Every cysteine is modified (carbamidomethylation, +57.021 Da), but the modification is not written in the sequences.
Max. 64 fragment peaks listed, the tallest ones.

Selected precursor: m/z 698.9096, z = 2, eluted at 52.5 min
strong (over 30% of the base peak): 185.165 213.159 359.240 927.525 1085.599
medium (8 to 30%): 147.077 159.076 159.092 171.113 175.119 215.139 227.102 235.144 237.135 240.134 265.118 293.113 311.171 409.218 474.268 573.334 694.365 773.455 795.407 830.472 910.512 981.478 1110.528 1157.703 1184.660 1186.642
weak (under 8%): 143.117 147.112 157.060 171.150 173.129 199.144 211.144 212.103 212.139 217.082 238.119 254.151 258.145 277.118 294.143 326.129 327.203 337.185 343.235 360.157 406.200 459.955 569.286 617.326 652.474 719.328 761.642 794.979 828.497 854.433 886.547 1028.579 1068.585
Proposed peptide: IVVGTPGTVVDLAR [99%]
Monoisotopic mass: 1395.8086 Da | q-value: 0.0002 | Taxon: Madurella mycetomatis | Precursor neutral mass: 1395.805 Da | Peptide ends: one end was not made by the enzyme
Fragment assignments: y1 (175.119), y3 (359.240), y4 (474.268), y5 (573.334), y7 (773.455), y8 (830.472), y9 (927.525), y10 (1028.579), y11 (1085.599), y12 (1184.660), b2 (213.159), y9-NH3 (910.512), a2 (185.165), internal GT (159.076), internal VV-CO (171.150), internal VV (199.144), internal VGT-H2O (240.134), internal VGT (258.145)

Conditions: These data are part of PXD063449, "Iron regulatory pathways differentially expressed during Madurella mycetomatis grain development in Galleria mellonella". Organism of origin: Madurella mycetomatis. Experimental condition: strain: MM55; material: mycelia; treatment: iron limitation; time: 7 days; medium: iron-deplete yeast nitrogen base with glucose and glutamine, pH 6.5; extract: SDS lysate, FASP tryptic digest. The proteins had been digested by trypsin. Instrument: Q Exactive; fragmentation: HCD.